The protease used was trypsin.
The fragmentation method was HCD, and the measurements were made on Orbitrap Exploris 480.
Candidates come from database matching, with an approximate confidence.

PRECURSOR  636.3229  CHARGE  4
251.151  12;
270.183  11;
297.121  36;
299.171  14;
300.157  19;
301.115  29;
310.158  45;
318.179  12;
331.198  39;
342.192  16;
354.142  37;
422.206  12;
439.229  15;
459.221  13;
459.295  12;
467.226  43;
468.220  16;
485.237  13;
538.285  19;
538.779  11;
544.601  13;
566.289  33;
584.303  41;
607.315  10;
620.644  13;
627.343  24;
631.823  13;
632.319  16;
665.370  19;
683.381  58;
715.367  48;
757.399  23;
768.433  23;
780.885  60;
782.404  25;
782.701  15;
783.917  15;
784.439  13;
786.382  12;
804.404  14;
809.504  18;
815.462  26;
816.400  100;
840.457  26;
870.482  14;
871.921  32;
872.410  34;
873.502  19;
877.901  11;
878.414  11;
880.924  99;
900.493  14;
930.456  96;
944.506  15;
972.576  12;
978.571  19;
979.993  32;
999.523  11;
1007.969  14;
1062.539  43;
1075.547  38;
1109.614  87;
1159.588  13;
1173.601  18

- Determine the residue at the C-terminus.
  Residue: lysine (K).

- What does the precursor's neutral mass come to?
  Subtract 1.00728 from the m/z and multiply the result by 4: 2541.262 Da.

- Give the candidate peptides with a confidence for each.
  EGQGLVVVEAMK[Biotin]MENELKSPK
Assignment confidence: highly likely
Close rivals: nothing close

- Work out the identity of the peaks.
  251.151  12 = ?;
270.183  11 = int GLV;
297.121  36 = b_3-H2O;
299.171  14 = int QGL;
300.157  19 = int VEA;
301.115  29 = ?;
310.158  45 = ?;
318.179  12 = ?;
331.198  39 = y_3;
342.192  16 = ?;
354.142  37 = b_4-H2O;
422.206  12 = ?;
439.229  15 = ?;
459.221  13 = ?;
459.295  12 = y_4;
467.226  43 = b_5-H2O;
468.220  16 = ?;
485.237  13 = b_5;
538.285  19 = y_9^2;
538.779  11 = ?;
544.601  13 = y_12^3;
566.289  33 = b_6-H2O;
584.303  41 = b_6;
607.315  10 = ?;
620.644  13 = y_14^3;
627.343  24 = ?;
631.823  13 = precursor-H2O^4;
632.319  16 = ?;
665.370  19 = b_7-H2O;
683.381  58 = b_7;
715.367  48 = y_10^2;
757.399  23 = ?;
768.433  23 = ?;
780.885  60 = y_11^2;
782.404  25 = ?;
782.701  15 = ?;
783.917  15 = ?;
784.439  13 = ?;
786.382  12 = ?;
804.404  14 = ?;
809.504  18 = ?;
815.462  26 = y_7;
816.400  100 = y_12^2;
840.457  26 = ?;
870.482  14 = ?;
871.921  32 = y_13-H2O^2;
872.410  34 = y_13-NH3^2;
873.502  19 = ?;
877.901  11 = ?;
878.414  11 = ?;
880.924  99 = y_13^2;
900.493  14 = ?;
930.456  96 = y_14^2;
944.506  15 = y_8;
972.576  12 = ?;
978.571  19 = ?;
979.993  32 = y_15^2;
999.523  11 = ?;
1007.969  14 = ?;
1062.539  43 = ?;
1075.547  38 = y_9;
1109.614  87 = ?;
1159.588  13 = ?;
1173.601  18 = ?

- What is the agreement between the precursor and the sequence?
  Calc. m/z 636.3233, error -0.6 ppm.

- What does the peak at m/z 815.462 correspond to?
  m/z 815.462 is due to y_7, that is, the last 7 residues (NELKSPK), charge 1+.

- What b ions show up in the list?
  b5, b6 and b7.